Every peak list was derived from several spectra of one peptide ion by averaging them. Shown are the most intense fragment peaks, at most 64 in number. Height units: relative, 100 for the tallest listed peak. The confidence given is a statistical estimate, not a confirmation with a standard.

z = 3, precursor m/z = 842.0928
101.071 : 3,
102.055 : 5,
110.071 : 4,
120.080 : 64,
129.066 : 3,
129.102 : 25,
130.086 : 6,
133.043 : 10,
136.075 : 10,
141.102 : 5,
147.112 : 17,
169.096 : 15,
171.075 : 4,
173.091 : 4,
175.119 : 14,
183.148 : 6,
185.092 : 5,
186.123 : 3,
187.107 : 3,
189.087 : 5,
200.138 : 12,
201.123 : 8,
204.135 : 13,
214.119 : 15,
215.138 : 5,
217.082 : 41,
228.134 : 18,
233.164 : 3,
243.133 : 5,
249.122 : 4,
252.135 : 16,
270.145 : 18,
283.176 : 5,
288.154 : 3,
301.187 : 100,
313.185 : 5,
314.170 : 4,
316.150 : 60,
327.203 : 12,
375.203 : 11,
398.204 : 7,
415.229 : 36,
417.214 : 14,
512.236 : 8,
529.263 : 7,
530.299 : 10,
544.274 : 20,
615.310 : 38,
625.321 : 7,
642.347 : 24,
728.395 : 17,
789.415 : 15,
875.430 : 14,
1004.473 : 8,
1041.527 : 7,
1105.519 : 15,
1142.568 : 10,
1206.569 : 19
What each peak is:
* 147.112 = y1 +K
* 204.135 = y2 +G
* 301.187 = y3 +P
* 544.274 = y5 +EN
* 615.310 = y6 +A
* 728.395 = y7 +I
* 875.430 = y8 +M[+15.9949]
* 1004.473 = y9 +E
* 1105.519 = y10 +T
* 1206.569 = y11 +T
* 217.082 = b2 +TD
* 316.150 = b3 +V
* 529.263 = b5 +VN
* 642.347 = b6 +L
* 789.415 = b7 +F
* 129.102 = y1-H2O
* 130.086 = y1-NH3
* 186.123 = y2-H2O
* 187.107 = y2-NH3
* 283.176 = y3-H2O
* 398.204 = y4-NH3
* 1142.568 = y11-CH4SO
* 512.236 = b5-NH3
* 625.321 = b6-NH3
* 1041.527 = b10-NH3
* 189.087 = a2
* 288.154 = a3
* 141.102 = int. PA-CO
* 169.096 = int. PA
* 173.091 = int. AT
* 200.138 = int. NL-CO
* 214.119 = int. VN
* 215.138 = int. LT
* 228.134 = int. NL
* 249.122 = int. TF
* 252.135 = int. PAT-H2O
* 270.145 = int. PAT
* 313.185 = int. VVN
* 314.170 = int. DVV
* 327.203 = int. VNL
* 375.203 = int. NLF
* 417.214 = int. FPAT
* 530.299 = int. PATFL
* 102.055 = Imm-E
* 120.080 = Imm-F
Leading candidate: TDVVNLFPATFLTTEM[+15.9949]IAENPGK [very high]
PTMs: oxidation on M16
Elemental formula: C113H178N26O37S
Calculated monoisotopic mass: 2523.2567 Da
Explained intensity: 87%
Backbone bonds with an ion: 15 of 22
Stretches of unproven order: T1-D2, V4-N5, P8-L12, E19-N20

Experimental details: The biological source of the sample is Homo sapiens. Fragmented by HCD.